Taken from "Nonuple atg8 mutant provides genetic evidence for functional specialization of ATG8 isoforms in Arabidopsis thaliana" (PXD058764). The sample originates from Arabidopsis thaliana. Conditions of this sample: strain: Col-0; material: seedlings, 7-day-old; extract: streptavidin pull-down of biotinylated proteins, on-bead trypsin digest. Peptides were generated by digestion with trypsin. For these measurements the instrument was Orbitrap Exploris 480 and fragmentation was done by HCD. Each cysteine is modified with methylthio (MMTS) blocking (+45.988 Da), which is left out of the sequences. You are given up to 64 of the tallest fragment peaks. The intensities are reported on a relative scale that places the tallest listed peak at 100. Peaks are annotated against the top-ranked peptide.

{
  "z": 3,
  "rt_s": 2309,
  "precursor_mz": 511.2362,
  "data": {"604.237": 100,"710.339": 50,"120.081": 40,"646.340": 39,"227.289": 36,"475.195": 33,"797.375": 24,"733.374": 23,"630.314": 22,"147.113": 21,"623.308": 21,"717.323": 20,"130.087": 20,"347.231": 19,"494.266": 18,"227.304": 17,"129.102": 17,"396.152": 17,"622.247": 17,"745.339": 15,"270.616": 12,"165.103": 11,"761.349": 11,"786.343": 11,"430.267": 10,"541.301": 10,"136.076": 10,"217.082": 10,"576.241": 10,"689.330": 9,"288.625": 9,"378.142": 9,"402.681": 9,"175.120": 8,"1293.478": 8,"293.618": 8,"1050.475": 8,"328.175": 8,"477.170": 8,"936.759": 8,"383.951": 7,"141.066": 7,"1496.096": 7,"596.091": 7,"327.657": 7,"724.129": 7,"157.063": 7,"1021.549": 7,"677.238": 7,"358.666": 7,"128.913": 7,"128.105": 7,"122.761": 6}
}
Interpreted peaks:
147.113: y1
347.231: y3
494.266: y4
623.308: y5
710.339: y6
797.375: y7
622.247: b5
129.102: y1-H2O
130.087: y1-NH3
430.267: y4-CH4SO
646.340: y6-CH4SO
733.374: y7-CH4SO
475.195: b4-H2O
604.237: b5-H2O
717.323: b6-H2O
402.681: b7-H2O++
217.082: internal SE
378.142: internal HEE-H2O
396.152: internal HEE
Best hit: EPHEELSSEM[+15.9949]SLK [0.99]
Elemental formula: C63H102N16O26S
Precursor mass error: -0.3 ppm
Backbone bonds with an ion: 7 of 12
Residues the ladder does not order: E1-E5, S11-L12